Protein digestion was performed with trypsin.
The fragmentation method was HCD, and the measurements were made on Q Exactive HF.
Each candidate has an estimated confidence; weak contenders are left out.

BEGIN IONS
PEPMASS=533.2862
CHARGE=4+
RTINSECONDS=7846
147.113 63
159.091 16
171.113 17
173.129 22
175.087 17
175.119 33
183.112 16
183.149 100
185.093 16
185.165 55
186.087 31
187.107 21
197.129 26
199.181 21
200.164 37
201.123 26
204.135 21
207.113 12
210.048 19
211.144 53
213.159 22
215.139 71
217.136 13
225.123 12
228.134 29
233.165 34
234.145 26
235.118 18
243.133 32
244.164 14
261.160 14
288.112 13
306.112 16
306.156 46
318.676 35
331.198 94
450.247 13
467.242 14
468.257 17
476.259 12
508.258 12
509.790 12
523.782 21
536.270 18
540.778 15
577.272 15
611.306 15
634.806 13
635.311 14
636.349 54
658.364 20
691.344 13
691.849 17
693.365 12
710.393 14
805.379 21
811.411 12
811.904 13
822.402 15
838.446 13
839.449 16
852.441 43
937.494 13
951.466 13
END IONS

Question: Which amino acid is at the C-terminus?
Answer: K, that is, lysine.

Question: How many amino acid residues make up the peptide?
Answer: 20 residues.

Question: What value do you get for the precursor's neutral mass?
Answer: That works out to 2129.116 Da: (m/z − 1.00728) × 4.

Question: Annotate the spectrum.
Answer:
147.113,y1
183.149,a2
211.144,b2
234.145,y2
306.156,PAH internal
318.676,y6^2
331.198,y3
450.247,y4-H2O
468.257,y4
523.782,b10^2
611.306,y11^2
636.349,y6
691.344,b13^2
691.849,b13^2 isotope
811.411,y15^2
937.494,y9

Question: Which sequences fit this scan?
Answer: LPLGQATIDHFMGLPAHPSK
P(correct): 99%

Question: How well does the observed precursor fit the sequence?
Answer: The calculated m/z comes out at 533.2846, for an error of +3.1 ppm.

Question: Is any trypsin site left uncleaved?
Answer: No site was missed.

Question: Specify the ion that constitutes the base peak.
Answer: m/z 183.149 is assigned as a2, that is, the first 2 residues (LP), charge 1+, minus CO.

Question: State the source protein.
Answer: glutamine synthetase (gln-5, Q9XVU2, Caenorhabditis elegans), residues 10 to 29.